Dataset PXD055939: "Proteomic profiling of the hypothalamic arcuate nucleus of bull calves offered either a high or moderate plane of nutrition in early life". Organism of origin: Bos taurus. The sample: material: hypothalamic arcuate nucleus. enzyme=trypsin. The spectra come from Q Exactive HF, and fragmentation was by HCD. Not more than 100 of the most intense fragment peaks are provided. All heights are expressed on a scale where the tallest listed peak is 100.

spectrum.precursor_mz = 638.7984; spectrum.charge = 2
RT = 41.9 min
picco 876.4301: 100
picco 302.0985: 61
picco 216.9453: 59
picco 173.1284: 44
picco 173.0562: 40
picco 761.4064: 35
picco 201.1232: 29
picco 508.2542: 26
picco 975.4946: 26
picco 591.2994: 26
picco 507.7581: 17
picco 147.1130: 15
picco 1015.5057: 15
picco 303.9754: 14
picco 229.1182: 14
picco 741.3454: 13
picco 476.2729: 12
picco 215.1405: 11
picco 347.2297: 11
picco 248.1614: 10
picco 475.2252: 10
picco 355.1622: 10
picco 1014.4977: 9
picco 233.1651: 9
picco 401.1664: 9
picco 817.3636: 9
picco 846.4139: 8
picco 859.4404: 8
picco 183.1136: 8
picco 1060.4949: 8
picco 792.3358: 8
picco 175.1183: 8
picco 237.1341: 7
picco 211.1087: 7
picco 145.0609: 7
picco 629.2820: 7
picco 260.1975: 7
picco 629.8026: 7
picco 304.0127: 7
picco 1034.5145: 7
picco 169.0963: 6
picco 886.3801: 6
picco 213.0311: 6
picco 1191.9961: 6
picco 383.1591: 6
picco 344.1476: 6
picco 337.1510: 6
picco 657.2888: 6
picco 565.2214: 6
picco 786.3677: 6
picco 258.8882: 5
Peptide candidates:
  GDEVDGIDEVTK (very strong, 99%)
PTMs: none
Molecular formula: C52H85N13O24
Monoisotopic mass: 1275.5830 Da
Mass error: -0.6 ppm
Matched intensity: 58%
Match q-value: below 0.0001
Protein: Poly [ADP-ribose] polymerase 1 (PARP1, P18493)
Location: 213-224
Precursor neutral mass: 1275.582 Da
Order not fixed by the main ion series: G1-D2, G6-I7
Fragment annotation: a2 at 145.0609 | y1 at 147.1130 | b2 at 173.0562 | internal-VT-28 at 173.1284 | internal-VT-18 at 183.1136 | internal-VT at 201.1232 | internal-EV-18 at 211.1087 | internal-EV at 229.1182 | y2 at 248.1614 | b3 at 302.0985 | internal-DEV at 344.1476 | y3 at 347.2297 | b4-18 at 383.1591 | b4 at 401.1664 | y4 at 476.2729 | y5 at 591.2994 | y7 at 761.4064 | y8 at 876.4301 | y9 at 975.4946